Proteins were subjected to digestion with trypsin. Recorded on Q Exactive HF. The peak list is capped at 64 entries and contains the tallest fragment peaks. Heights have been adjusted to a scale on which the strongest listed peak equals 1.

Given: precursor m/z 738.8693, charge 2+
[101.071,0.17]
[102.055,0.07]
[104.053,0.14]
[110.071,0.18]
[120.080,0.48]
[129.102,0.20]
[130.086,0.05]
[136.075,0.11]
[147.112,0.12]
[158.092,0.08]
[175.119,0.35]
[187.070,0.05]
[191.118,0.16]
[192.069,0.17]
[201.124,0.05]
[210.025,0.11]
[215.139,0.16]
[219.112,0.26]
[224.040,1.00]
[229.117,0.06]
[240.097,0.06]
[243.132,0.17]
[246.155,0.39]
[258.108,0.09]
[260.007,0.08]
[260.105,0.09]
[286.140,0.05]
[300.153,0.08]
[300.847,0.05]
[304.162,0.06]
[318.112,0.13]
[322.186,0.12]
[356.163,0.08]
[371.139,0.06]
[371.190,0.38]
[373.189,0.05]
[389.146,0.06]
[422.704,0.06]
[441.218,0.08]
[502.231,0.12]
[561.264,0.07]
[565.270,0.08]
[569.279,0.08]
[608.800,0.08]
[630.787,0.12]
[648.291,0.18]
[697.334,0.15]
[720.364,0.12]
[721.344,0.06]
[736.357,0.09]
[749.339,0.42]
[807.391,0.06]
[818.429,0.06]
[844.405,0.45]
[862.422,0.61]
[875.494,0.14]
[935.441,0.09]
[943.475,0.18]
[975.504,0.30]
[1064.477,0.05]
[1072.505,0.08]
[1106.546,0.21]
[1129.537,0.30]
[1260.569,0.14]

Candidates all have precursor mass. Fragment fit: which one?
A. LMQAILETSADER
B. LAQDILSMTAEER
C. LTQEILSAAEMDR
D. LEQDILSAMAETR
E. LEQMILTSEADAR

Choice E, LEQMILTSEADAR. Matched ions (b and y): 3 for A, 2 for B, 2 for C, 4 for D and 11 for E.

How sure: firm
Interpreted peaks: {"Q immonium": 101.07, "E immonium": 102.06, "M immonium": 104.05, "y1-17": 158.09, "y1": 175.12, "int AD": 187.07, "a2": 215.14, "int EQ-18": 240.10, "b2": 243.13, "y2": 246.16, "int EQ": 258.11, "int QM": 260.11, "int EQM-18": 371.14, "b3": 371.19, "int QMI": 373.19, "int EQM": 389.15, "y8-18^2": 422.70, "b4": 502.23, "y5": 561.26, "y11-18^2": 608.80, "y6": 648.29, "y7": 749.34, "y8-18": 844.41, "y8": 862.42, "y9": 975.50, "y10": 1106.55}
Probably mixed in: FAMGEVFQQHER (2+), giving b2 219.11, y2 304.16, y3 441.22, y4 569.28, y5 697.33, y7 943.48, y8 1072.51, y9 1129.54, y10 1260.57